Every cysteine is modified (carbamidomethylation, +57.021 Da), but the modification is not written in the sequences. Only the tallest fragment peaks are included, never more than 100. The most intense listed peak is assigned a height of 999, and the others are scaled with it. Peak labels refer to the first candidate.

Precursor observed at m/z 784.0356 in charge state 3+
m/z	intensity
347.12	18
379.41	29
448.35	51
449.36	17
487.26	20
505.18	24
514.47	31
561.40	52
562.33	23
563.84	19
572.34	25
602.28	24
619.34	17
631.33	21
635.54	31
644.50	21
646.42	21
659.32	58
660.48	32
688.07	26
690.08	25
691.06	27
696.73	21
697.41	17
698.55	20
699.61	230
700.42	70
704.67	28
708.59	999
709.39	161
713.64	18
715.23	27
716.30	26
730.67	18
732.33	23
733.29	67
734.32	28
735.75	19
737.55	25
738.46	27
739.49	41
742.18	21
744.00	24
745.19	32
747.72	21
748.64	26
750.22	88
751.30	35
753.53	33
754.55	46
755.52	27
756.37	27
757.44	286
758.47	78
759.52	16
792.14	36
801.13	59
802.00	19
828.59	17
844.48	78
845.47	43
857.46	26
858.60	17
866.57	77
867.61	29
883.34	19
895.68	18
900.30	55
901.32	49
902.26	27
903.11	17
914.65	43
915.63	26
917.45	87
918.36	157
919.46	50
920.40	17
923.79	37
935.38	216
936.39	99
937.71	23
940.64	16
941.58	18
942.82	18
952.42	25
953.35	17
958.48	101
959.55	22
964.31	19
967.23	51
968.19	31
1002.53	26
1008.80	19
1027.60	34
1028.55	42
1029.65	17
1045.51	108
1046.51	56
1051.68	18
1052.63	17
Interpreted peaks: b5 = 505.18, y5 = 561.40, y5 13C = 562.33, y14-18(2+) = 699.61, y14(2+) = 708.59, b7 = 750.22, b7 13C = 751.30, y7 = 757.44, y7 13C = 758.47, y8 = 844.48, y8 13C = 845.47, b9-18 = 917.45, b9-17 = 918.36, b9-17 13C = 919.46, b9 = 935.38, b9 13C = 936.39, y9 = 958.48, y9 13C = 959.55, y10 = 1045.51, y10 13C = 1046.51
First choice: DSNTSNMGQPSSVSNSPVLTATR (99%)
PTMs: none
Chemical formula: C93H156N30O39S
Calculated monoisotopic mass: 2349.0867 Da
Matched intensity: 54%
Bond coverage: 8 of 22
Precursor neutral mass: 2349.085 Da

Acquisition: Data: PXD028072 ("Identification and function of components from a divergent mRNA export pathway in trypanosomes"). Organism of origin: Trypanosoma cruzi Dm28c. Recorded for this sample: strain: Dm28c; treatment: pull-down bait TcSub2. Peptides were generated by digestion with trypsin. The experiment used LTQ Orbitrap XL ETD as its mass spectrometer. Fragment m/z values are accurate only to about 0.5.